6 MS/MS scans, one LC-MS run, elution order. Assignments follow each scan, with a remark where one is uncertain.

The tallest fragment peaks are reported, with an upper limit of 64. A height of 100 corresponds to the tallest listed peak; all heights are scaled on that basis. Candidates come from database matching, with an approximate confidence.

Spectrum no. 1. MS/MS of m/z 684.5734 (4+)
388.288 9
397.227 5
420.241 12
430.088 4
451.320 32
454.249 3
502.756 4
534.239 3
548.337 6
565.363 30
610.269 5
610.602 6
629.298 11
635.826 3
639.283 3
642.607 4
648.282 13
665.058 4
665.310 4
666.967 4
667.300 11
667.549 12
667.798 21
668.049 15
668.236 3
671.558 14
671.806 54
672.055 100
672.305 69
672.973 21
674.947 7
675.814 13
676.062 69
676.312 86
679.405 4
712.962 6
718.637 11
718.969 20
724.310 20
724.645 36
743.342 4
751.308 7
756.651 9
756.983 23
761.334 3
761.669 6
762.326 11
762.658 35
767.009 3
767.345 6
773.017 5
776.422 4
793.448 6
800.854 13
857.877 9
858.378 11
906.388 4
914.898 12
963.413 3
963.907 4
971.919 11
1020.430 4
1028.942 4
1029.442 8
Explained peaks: 397.227 y4^2; 420.241 b1; 451.320 y1; 454.249 y5^2; 502.756 y6-NH3^2; 534.239 b11^3; 548.337 y2-NH3; 565.363 y2; 610.269 b13^3; 610.602 b13^3 M+1; 629.298 b8^2; 648.282 b14^3; 679.405 y3; 724.310 b16^3; 724.645 b16^3 M+1; 743.342 b10^2; 762.326 b17^3; 776.422 y4-NH3; 793.448 y4; 800.854 b11^2; 857.877 b12^2; 858.378 b12^2 M+1; 906.388 b13-NH3^2; 914.898 b13^2; 963.413 b14-NH3^2; 963.907 b14-NH3^2 M+1; 971.919 b14^2; 1020.430 b15-NH3^2; 1028.942 b15^2; 1029.442 b15^2 M+1
Assignment: [TMTpro]-DSHNRNNDNNDNNNNNNK[TMTpro] 0.99
Modifications: a TMTpro tag on the N-terminus and a TMTpro tag on K18
Calculated mass: 2734.2649 Da
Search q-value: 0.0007

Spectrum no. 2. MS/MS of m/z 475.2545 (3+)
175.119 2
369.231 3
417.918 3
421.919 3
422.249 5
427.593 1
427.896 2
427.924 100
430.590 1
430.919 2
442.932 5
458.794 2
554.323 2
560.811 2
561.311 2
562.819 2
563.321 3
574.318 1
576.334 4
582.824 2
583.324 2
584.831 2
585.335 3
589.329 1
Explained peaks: 175.119 y1; 369.231 y6^2; 576.334 b8-H3PO4^2; 589.329 b3-H3PO4
Assignment: [TMTpro]-NTS[Phospho]GLVHRR 0.60 or [TMTpro]-NT[Phospho]SGLVHRR 0.30

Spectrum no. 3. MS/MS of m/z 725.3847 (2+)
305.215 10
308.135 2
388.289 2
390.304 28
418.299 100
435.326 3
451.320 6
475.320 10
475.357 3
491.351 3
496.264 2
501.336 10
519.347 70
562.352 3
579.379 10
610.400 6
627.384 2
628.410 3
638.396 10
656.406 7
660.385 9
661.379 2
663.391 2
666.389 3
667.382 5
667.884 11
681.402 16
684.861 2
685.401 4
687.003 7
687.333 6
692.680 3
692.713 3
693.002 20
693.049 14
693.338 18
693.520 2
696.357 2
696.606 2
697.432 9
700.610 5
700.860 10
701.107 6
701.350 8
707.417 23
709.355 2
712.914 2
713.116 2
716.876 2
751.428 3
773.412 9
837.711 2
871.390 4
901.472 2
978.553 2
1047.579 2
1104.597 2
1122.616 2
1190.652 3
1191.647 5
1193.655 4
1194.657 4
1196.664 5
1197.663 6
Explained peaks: 305.215 tag ion; 451.320 y1; 562.352 y2-NH3; 579.379 y2; 716.876 parent-NH3^2; 751.428 y4; 773.412 b5-H3PO4; 871.390 b5; 901.472 b6-H3PO4; 978.553 y6
Assignment: [TMTpro]-S[Phospho]NLGDQK[TMTpro] 0.90
Modifications: a TMTpro tag on the N-terminus, phosphorylation on S1 and a TMTpro tag on K7
Calculated mass: 1448.7522 Da
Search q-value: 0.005

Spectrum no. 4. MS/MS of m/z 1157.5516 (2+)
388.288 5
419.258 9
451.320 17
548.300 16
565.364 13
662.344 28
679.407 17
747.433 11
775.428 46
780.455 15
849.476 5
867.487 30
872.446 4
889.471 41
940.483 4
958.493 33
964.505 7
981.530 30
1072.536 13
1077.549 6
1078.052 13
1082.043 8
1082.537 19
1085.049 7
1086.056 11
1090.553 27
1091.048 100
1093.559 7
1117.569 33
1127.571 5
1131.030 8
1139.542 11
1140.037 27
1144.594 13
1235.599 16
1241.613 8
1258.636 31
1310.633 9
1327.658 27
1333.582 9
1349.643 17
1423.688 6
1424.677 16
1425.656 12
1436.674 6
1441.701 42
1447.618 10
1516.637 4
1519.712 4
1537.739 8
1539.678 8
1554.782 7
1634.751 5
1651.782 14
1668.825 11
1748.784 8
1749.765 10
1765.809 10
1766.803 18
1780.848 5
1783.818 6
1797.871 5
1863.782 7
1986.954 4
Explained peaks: 419.258 b1; 451.320 y1; 548.300 b2; 565.364 y2; 662.344 b3; 679.407 y3; 747.433 a4; 775.428 b4; 780.455 y4; 849.476 y5-H2O; 867.487 y5; 872.446 b5-NH3; 889.471 b5; 958.493 b6-H3PO4; 964.505 y6-NH3; 981.530 y6; 1072.536 b7-H3PO4; 1127.571 y7-NH3; 1144.594 y7; 1235.599 b8-H3PO4; 1241.613 y8-NH3; 1258.636 y8; 1327.658 y9-H3PO4; 1333.582 b8; 1349.643 b9-H3PO4; 1436.674 b10-H3PO4; 1441.701 y10-H3PO4; 1447.618 b9; 1516.637 b10-H2O; 1539.678 y10; 1554.782 y11-H3PO4; 1634.751 y11-H2O; 1668.825 y12-H3PO4; 1748.784 y12-H2O; 1765.809 b13-H3PO4; 1766.803 y12; 1797.871 y13-H3PO4; 1863.782 b13
Assignment: [TMTpro]-NENINS[Phospho]NYNSTNNK[TMTpro] 0.99
Modifications: a TMTpro tag on the N-terminus, phosphorylation on S6 and a TMTpro tag on K14
Calculated mass: 2313.0884 Da

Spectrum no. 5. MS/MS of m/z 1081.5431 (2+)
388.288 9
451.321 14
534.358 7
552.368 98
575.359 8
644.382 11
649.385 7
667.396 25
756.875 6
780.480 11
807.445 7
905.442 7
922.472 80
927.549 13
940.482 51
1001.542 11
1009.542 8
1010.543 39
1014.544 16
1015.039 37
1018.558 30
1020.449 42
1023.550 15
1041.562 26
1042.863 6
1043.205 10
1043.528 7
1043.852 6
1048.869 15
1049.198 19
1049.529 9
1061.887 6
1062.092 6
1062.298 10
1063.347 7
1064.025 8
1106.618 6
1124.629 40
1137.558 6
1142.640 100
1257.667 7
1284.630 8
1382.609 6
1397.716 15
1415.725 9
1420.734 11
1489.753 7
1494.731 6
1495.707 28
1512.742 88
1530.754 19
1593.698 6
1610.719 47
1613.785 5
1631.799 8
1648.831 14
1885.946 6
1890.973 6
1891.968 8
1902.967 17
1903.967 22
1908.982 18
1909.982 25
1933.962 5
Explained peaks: 451.321 y1; 534.358 y2-H2O; 552.368 y2; 575.359 b2; 644.382 b3-H3PO4; 649.385 y3-H2O; 667.396 y3; 756.875 b10-H3PO4^2; 780.480 y4; 807.445 b4-H3PO4; 922.472 b5-H3PO4; 927.549 y5; 1020.449 b5; 1124.629 y7-H2O; 1137.558 b7-H3PO4; 1142.640 y7; 1257.667 y8; 1284.630 b8-H3PO4; 1382.609 b8; 1397.716 b9-H3PO4; 1420.734 y9; 1489.753 y10-H3PO4; 1512.742 b10-H3PO4; 1593.698 b10-NH3; 1610.719 b10; 1613.785 b11-H3PO4
Assignment: [TMTpro]-NRS[Phospho]YDSQFIDTK[TMTpro] 0.99
Modifications: a TMTpro tag on the N-terminus, phosphorylation on S3 and a TMTpro tag on K12
Calculated mass: 2161.0702 Da
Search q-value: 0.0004

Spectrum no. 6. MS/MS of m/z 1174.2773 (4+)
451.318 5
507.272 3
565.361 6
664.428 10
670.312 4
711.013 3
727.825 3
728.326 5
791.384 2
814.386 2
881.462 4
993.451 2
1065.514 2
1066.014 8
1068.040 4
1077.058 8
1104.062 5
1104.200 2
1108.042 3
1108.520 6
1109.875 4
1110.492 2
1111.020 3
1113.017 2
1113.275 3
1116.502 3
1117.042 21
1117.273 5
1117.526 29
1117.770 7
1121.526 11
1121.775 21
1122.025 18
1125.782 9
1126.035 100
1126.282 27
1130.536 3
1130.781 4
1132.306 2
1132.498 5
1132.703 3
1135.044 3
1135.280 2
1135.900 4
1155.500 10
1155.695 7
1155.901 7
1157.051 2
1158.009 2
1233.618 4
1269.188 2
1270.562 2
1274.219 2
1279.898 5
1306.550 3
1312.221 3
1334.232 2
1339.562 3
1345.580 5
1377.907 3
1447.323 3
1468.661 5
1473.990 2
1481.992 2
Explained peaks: 451.318 y1; 565.361 y2; 664.428 y3; 670.312 b8^2; 727.825 b9^2; 728.326 b9^2 M+1; 791.384 b4; 1065.514 b12^2
Assignment: [TMTpro]-NENEYRNDDK[TMTpro]QDNT[Phospho]NS[Phospho]FGNNNNYNC[Carbamidomethyl]NIVNK[TMTpro] 0.40 or [TMTpro]-NENEYRNDDK[TMTpro]QDNTNS[Phospho]FGNNNNY[Phospho]NC[Carbamidomethyl]NIVNK[TMTpro] 0.35 or [TMTpro]-NENEYRNDDK[TMTpro]QDNT[Phospho]NSFGNNNNY[Phospho]NC[Carbamidomethyl]NIVNK[TMTpro] 0.15

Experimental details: Organism: Plasmodium falciparum 3D7. Sample details: strain: 3D7; material: schizonts; treatment: compound 2 for 2 h then washout for 15 min; extract: phosphopeptides (SMOAC TiO2 and Fe-NTA), high pH reversed-phase fraction; tmt mix: PKG-GFP control, pkg T695A and pkg T695E lines (rapamycin treated), 3 biological x 2 technical replicates; fraction: 4. The sample was digested using trypsin. Instrument and fragmentation method: Orbitrap Eclipse, CID.